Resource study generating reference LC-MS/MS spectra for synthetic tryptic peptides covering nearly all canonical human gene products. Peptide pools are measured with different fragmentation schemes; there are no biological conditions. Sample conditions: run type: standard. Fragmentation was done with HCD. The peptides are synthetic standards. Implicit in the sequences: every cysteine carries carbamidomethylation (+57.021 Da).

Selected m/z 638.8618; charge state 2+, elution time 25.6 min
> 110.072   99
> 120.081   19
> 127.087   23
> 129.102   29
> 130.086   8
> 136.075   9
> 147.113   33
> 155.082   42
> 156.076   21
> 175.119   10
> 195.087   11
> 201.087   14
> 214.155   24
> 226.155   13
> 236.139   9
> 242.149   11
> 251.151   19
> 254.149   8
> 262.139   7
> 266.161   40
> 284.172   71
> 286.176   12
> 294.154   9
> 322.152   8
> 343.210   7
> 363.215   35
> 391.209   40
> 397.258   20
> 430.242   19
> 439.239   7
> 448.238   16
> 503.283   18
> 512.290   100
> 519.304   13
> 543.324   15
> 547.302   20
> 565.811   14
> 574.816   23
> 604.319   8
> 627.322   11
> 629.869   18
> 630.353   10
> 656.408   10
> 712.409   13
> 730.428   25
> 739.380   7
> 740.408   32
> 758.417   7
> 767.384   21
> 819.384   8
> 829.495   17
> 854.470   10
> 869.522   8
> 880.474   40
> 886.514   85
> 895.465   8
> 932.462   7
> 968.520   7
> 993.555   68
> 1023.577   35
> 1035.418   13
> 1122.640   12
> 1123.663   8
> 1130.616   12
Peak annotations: y9++ 512.290, H immonium 110.072, y8 886.514, y2 284.172, b10 993.555, b2 155.082, y2-H2O 266.161, b4 391.209, b9 880.474, y9 1023.577, a4 363.215, y1 147.113, y1-H2O 129.102, y6 730.428, a2 127.087, b8 767.384, b6 547.302, y3 397.258, internal-LH 251.151, prec-H2O++ 629.869, y7 829.495, b5 448.238, b11++ 565.811, a3 226.155, a6 519.304, b11 1130.616, y10 1122.640, internal-HG 195.087, prec-NH3++ 630.353, b3-H2O 236.139, internal-VHG 294.154, Y immonium 136.075, b3 254.149, b7 604.319, y1-NH3 130.086
Leading candidate: GPVHGVGYILHK
Match confidence: confident
Modified residues: none
Molecular formula: C60H93N17O14
Error: +0.2 ppm